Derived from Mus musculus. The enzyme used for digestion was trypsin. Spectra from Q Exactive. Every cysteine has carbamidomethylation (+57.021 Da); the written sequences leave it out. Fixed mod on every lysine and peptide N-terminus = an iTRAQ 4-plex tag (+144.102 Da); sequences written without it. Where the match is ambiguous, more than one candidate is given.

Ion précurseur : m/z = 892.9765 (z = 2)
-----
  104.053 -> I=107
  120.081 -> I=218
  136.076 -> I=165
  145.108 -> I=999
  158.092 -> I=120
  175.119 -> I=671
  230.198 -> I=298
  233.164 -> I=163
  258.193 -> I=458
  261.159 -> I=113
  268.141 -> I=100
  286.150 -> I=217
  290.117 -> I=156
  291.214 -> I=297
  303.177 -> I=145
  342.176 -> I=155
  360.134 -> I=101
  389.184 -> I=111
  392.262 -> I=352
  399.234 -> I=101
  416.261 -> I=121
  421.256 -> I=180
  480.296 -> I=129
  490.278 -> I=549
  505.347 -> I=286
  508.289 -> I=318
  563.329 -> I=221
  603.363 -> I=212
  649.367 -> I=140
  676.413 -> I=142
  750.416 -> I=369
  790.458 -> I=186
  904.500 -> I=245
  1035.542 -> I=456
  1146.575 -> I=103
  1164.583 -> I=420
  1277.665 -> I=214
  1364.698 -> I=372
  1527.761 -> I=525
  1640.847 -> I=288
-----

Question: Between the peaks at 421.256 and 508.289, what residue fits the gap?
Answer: A difference of 87.033 is observed; it matches serine (S), residue mass 87.032.

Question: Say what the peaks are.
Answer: {"175.119": "y1", "303.177": "y2", "416.261": "y3", "563.329": "y4", "676.413": "y5", "790.458": "y6", "904.500": "y7", "1035.542": "y8", "1164.583": "y9", "1277.665": "y10", "1364.698": "y11", "1527.761": "y12", "258.193": "b1", "421.256": "b2", "508.289": "b3", "750.416": "b5", "158.092": "y1-NH3", "286.150": "y2-NH3", "399.234": "y3-NH3", "1146.575": "y9-H2O", "490.278": "b3-H2O", "603.363": "b4-H2O", "230.198": "a1", "480.296": "a3", "233.164": "internal-IF-CO", "261.159": "internal-IF", "342.176": "internal-NNI", "360.134": "internal-MNN", "104.053": "M immonium", "120.081": "F immonium", "136.076": "Y immonium", "145.108": "tag ion"}

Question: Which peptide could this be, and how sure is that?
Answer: IYSLEMNNIFIQR
Reliability: secure

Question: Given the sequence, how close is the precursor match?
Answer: Theoretical m/z 892.9779; mass error -1.6 ppm.